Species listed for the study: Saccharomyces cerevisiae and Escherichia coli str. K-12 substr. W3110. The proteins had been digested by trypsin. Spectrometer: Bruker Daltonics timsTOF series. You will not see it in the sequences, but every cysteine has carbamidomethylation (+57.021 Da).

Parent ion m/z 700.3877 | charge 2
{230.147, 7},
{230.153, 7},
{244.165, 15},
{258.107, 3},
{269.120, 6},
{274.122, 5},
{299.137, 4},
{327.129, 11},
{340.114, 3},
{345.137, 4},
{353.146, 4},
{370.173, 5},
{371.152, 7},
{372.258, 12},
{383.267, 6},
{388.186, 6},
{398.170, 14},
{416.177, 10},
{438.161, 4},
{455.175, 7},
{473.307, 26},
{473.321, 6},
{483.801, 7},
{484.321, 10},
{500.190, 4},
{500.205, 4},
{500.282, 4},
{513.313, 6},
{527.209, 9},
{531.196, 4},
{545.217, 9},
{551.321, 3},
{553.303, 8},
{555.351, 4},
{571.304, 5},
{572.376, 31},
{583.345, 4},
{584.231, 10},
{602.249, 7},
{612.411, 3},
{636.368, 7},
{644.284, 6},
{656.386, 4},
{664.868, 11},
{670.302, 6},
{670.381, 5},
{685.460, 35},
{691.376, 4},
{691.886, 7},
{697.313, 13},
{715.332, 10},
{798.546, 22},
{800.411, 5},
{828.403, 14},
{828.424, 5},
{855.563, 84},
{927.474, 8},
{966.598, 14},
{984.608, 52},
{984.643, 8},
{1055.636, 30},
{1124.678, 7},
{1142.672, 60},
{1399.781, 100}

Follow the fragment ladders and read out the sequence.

The uncharged mass of the precursor at m/z 700.3877 (2+) is 1398.761 Da.

Beginning at water plus a proton (19.018), read the y ions from the C-terminus:
y2 244.165: +225.147 = a gap consistent with K + P
y3 372.258: +128.093 = K
y4 473.307: +101.049 = T
y5 572.376: +99.069 = V
y6 685.460: +113.084 = L/I
y7 798.546: +113.086 = L/I
y8 855.563: +57.017 = G
y9 984.608: +129.045 = E
y10 1055.636: +71.028 = A
y11 1142.672: +87.036 = S
Spacing between the final y ion and MH+: 257.10 = a gap consistent with C(+57.02) + P, or E + Q

b series, read from the N-terminus, starting from a proton (1.007):
b(n) 258.107: +257.100 = a gap consistent with A + W, or C(+57.02) + P, or E + Q
b(n) 345.137: +87.030 = S
b(n) 416.177: +71.040 = A
b(n) 545.217: +129.040 = E
b(n) 602.249: +57.032 = G
b(n) 715.332: +113.083 = L/I
b(n) 828.403: +113.071 = L/I
b(n) 927.474: +99.071 = V

These singly charged ions give only part of the sequence: [gap 257.100]SAEGLLVTK[gap 225.147]. L is written for L/I.

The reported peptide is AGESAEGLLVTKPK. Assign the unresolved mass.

AGE weighs 257.101, for the gap of 257.100.
PK weighs 225.148, for the gap of 225.147.
The whole peptide comes to 1398.772 Da, against 1398.761 measured.

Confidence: 99%
Assigned peaks: 230.147 = int. TK | 244.165 = y2 | 258.107 = b3 | 327.129 = b4-H2O | 345.137 = b4 | 372.258 = y3 | 383.267 = int. GLLV | 398.170 = b5-H2O | 416.177 = b5 | 473.307 = y4 | 483.801 = y9-H2O 2+ | 527.209 = b6-H2O | 545.217 = b6 | 555.351 = y5-NH3 | 572.376 = y5 | 584.231 = b7-H2O | 602.249 = b7 | 636.368 = y12 2+ | 664.868 = y13 2+ | 685.460 = y6 | 691.376 = prec-H2O 2+ | 691.886 = prec-NH3 2+ | 697.313 = b8-H2O | 715.332 = b8 | 798.546 = y7 | 800.411 = a9 | 828.403 = b9 | 855.563 = y8 | 927.474 = b10 | 966.598 = y9-H2O | 984.608 = y9 | 1055.636 = y10 | 1124.678 = y11-H2O | 1142.672 = y11 | 1399.781 = prec